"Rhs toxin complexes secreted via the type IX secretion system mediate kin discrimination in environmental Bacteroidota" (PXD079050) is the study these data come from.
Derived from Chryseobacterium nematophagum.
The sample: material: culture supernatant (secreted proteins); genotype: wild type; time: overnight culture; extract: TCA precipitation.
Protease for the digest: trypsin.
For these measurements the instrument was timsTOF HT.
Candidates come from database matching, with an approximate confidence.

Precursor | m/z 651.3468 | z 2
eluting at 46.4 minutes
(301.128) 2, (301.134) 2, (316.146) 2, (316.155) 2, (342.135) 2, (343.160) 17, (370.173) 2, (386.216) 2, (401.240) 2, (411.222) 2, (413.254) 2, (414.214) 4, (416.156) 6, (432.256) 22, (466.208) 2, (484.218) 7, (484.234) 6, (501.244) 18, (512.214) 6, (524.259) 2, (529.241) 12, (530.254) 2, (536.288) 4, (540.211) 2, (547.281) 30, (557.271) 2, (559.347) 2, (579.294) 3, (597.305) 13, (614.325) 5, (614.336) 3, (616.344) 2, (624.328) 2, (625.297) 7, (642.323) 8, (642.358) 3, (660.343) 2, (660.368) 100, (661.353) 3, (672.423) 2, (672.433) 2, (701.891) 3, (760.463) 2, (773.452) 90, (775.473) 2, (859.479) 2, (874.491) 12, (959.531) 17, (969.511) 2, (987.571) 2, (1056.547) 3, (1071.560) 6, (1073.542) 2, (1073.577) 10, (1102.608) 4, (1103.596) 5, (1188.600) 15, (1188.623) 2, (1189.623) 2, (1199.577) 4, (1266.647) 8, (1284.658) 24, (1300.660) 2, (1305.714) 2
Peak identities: 432.256 is y4; 547.281 is y5 +D; 660.368 is y6 +I; 773.452 is y7 +I; 959.531 is y8 +W; 1073.577 is y9 +N; 1188.600 is y10 +D; 343.160 is b3 +IDN; 529.241 is b4 +W; 642.323 is b5 +I; 530.254 is y5-NH3; 642.358 is y6-H2O; 1056.547 is y9-NH3; 512.214 is b4-NH3; 625.297 is b5-NH3; 501.244 is a4; 614.325 is a5; 301.128 is internal-NW; 413.254 is internal-WII; 414.214 is internal-NWI; 416.156 is internal-DNW
Sequence: IDNWIIDGVTR
Probability: 99%
Modifications: none | Formula: C58H92N16O18 | Mass error: +1.1 ppm | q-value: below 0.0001 | Protein match: TonB-dependent receptor (D1632_03275, A0A3M7LE47) | Residues: 525-535 | Stretches of unproven order: G8-R11